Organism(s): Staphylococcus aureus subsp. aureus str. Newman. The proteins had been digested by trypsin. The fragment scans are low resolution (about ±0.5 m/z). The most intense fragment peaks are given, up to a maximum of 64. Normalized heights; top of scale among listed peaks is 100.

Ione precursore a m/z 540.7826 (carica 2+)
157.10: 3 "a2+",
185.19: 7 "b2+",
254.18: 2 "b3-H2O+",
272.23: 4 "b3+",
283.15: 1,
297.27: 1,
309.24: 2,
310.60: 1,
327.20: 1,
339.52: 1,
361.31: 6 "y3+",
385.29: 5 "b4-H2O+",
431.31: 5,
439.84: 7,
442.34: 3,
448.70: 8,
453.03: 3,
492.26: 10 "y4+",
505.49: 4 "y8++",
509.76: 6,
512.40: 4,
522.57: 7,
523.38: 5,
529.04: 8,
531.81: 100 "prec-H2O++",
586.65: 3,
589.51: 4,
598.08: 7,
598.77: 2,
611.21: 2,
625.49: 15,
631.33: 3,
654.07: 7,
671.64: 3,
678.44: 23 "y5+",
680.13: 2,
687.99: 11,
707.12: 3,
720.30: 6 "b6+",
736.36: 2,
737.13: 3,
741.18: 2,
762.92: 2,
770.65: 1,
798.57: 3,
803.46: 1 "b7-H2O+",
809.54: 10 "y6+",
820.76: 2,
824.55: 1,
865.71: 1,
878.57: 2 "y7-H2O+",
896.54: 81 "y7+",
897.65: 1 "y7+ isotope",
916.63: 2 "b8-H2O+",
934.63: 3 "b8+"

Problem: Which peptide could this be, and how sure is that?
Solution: ALSMWMTLK
Match confidence: 0.99

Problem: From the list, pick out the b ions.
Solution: b2, b3, b6 and b8.

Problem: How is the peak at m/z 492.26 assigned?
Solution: The signal at m/z 492.26 is annotated y4+: the last 4 residues (MTLK), charge 1+.